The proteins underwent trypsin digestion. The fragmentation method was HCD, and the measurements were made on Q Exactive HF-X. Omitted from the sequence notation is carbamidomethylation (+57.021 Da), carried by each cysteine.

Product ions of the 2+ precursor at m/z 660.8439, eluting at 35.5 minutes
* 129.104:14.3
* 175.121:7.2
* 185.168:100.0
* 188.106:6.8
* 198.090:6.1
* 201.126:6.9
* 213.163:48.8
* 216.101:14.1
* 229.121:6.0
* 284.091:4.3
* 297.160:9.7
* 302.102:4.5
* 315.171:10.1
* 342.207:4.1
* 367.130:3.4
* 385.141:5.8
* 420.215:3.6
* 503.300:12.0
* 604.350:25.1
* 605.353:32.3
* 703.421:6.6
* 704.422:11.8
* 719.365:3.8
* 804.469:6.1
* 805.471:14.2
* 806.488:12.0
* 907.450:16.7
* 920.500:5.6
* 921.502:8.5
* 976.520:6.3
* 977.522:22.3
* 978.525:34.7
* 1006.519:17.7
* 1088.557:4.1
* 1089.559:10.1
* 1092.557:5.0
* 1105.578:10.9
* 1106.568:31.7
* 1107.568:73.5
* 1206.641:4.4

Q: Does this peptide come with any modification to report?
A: No, nothing to report.

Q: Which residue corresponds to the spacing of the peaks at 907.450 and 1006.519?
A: The match is valine (V): gap 99.069, residue mass 99.068.

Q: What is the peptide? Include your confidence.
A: NTVVTSGLESADK (confident)

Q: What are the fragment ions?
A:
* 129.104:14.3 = y1-H2O
* 175.121:7.2 = unassigned
* 185.168:100.0 = unassigned
* 188.106:6.8 = a2
* 198.090:6.1 = b2-H2O
* 201.126:6.9 = unassigned
* 213.163:48.8 = unassigned
* 216.101:14.1 = b2
* 229.121:6.0 = unassigned
* 284.091:4.3 = unassigned
* 297.160:9.7 = b3-H2O
* 302.102:4.5 = unassigned
* 315.171:10.1 = b3
* 342.207:4.1 = unassigned
* 367.130:3.4 = unassigned
* 385.141:5.8 = unassigned
* 420.215:3.6 = y4
* 503.300:12.0 = unassigned
* 604.350:25.1 = unassigned
* 605.353:32.3 = unassigned
* 703.421:6.6 = unassigned
* 704.422:11.8 = unassigned
* 719.365:3.8 = y7
* 804.469:6.1 = unassigned
* 805.471:14.2 = unassigned
* 806.488:12.0 = unassigned
* 907.450:16.7 = y9
* 920.500:5.6 = unassigned
* 921.502:8.5 = unassigned
* 976.520:6.3 = unassigned
* 977.522:22.3 = unassigned
* 978.525:34.7 = unassigned
* 1006.519:17.7 = y10
* 1088.557:4.1 = y11-NH3
* 1089.559:10.1 = unassigned
* 1092.557:5.0 = unassigned
* 1105.578:10.9 = unassigned
* 1106.568:31.7 = unassigned
* 1107.568:73.5 = unassigned
* 1206.641:4.4 = y12
Further peaks fit a co-eluting peptide: LVEGDTVTGTVAR, charge 2, m/z 659.36; its peaks: y1 175.12, b2 213.16, b3 342.21, y5 503.30, y6 604.35, y7 703.42, y8 804.47, y10 976.52